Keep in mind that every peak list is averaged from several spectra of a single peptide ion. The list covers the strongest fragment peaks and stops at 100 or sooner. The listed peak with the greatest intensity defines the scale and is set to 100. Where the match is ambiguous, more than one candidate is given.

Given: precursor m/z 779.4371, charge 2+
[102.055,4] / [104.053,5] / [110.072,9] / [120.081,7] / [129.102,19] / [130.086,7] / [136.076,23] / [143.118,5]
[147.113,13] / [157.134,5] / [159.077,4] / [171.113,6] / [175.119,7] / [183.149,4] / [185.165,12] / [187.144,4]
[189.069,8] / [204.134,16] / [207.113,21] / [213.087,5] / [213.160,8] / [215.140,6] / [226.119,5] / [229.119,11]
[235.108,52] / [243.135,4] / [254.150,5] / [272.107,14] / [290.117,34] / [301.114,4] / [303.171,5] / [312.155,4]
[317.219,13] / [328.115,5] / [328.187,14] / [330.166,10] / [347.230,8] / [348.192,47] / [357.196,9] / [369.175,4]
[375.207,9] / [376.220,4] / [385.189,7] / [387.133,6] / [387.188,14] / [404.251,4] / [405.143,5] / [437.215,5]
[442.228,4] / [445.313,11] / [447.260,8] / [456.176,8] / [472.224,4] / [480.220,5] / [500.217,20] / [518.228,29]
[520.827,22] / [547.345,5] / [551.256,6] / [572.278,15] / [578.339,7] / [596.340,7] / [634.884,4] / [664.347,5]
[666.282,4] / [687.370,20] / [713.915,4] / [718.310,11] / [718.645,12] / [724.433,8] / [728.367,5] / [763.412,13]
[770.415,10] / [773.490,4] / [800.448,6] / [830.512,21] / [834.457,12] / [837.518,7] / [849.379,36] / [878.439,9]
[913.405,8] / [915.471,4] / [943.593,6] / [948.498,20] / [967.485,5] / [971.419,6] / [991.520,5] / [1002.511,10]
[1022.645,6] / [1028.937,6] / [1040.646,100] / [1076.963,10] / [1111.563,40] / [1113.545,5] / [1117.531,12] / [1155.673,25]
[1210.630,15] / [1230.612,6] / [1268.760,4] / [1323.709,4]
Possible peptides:
1. MGTLDPLGTNIKLGK, probability 99%
Formula: C68H120N18O21S | Monoisotopic mass: 1556.8596 Da | Intensity explained: 38% | Bond coverage: 12 of 14 | Protein: High-affinity zinc uptake system protein ZnuA (znuA, P39172) | Location: 275-289 | Organism: Escherichia coli | Order taken from the database: T9-I11
Ions assigned: 147.113 (y1), 204.134 (y2), 317.219 (y3), 445.313 (y4), 773.490 (y7), 830.512 (y8), 943.593 (y9), 1040.646 (y10), 520.827 (y10^2+), 1155.673 (y11), 578.339 (y11^2+), 1268.760 (y12), 634.884 (y12^2+), 713.915 (y14^2+), 189.069 (b2), 290.117 (b3), 518.228 (b5), 728.367 (b7), 129.102 (y1-H2O), 130.086 (y1-NH3), 1022.645 (y10-H2O), 272.107 (b3-H2O), 385.189 (b4-H2O), 500.217 (b5-H2O), 312.155 (internal-TLD-H2O), 330.166 (internal-TLD), 387.188 (internal-GTLD), 596.340 (internal-PLGTNI), 104.053 (imm. M)

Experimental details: The biological source of the sample is Escherichia coli. Precursors were fragmented using HCD.